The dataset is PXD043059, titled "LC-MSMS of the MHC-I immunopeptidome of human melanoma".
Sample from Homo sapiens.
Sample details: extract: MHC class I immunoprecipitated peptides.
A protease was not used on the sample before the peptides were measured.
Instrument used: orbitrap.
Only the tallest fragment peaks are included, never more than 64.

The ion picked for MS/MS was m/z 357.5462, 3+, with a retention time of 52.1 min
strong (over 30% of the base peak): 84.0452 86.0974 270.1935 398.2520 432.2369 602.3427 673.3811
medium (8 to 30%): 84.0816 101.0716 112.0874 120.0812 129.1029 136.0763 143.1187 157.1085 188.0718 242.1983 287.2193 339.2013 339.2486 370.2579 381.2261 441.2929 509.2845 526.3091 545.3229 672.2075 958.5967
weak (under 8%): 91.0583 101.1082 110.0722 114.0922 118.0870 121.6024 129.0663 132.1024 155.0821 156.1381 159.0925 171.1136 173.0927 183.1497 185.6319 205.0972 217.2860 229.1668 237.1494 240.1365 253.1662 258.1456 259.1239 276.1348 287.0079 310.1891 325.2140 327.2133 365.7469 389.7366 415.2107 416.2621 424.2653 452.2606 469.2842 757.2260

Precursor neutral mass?
Mass (neutral) 1069.617 Da, computed as (m/z − 1.00728) × 3.

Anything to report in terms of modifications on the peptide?
No, there is none to report.

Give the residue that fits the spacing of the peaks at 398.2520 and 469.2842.
The spacing of 71.0322 matches alanine (A), whose residue mass is 71.0371.

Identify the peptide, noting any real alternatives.
RLQAGLRAW [near certain]

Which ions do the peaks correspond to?
84.0452,immonium Q-NH3
86.0974,immonium L/I
101.0716,immonium Q
112.0874,immonium R-NH3
129.0663,AG internal
143.1187,GL-CO internal
159.0925,immonium W
171.1136,GL internal
205.0972,y1
242.1983,a2
253.1662,b2-NH3
270.1935,b2
276.1348,y2
327.2133,GLR internal
370.2579,a3
381.2261,b3-NH3
389.7366,b7-NH3++
398.2520,b3
415.2107,y3-NH3
432.2369,y3
441.2929,a4
452.2606,b4-NH3
469.2842,b4
509.2845,b5-NH3
526.3091,b5
545.3229,y4
602.3427,y5
673.3811,y6

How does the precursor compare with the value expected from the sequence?
Theory gives m/z 357.5454; the error is then +2.1 ppm.

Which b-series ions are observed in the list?
b2, b3, b4 and b5.